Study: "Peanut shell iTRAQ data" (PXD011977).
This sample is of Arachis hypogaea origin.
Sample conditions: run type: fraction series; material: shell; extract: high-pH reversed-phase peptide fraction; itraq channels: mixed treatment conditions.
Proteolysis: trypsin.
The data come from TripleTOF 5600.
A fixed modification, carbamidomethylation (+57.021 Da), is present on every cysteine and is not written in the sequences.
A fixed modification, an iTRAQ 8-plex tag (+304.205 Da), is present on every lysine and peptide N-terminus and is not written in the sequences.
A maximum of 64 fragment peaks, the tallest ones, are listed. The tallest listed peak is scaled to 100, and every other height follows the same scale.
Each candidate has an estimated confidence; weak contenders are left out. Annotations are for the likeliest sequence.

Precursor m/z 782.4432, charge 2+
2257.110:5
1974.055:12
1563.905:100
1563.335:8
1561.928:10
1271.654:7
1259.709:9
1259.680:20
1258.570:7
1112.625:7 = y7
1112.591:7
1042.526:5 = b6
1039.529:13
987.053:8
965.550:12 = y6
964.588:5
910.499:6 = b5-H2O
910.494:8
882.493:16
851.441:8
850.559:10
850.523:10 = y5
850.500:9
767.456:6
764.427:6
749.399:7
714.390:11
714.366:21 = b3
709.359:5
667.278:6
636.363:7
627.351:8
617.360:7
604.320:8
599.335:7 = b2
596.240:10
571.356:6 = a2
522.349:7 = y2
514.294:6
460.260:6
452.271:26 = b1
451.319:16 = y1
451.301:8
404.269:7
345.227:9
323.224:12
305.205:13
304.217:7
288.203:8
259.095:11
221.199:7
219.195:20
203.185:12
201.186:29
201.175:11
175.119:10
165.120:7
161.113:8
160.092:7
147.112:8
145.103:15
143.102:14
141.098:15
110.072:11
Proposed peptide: FFN[Deamidated]TLNAK - highly likely
Modified residues: deamidation on N3 | Chemical formula: C59[13C]14H114N16[15N]2O19 | Calculated mass: 1562.8918 Da | Precursor error: -12.8 ppm | Bond coverage: 5 of 7 | Source protein: Protein disulfide-isomerase (Ahy_A07g033739, A0A445C9Y8)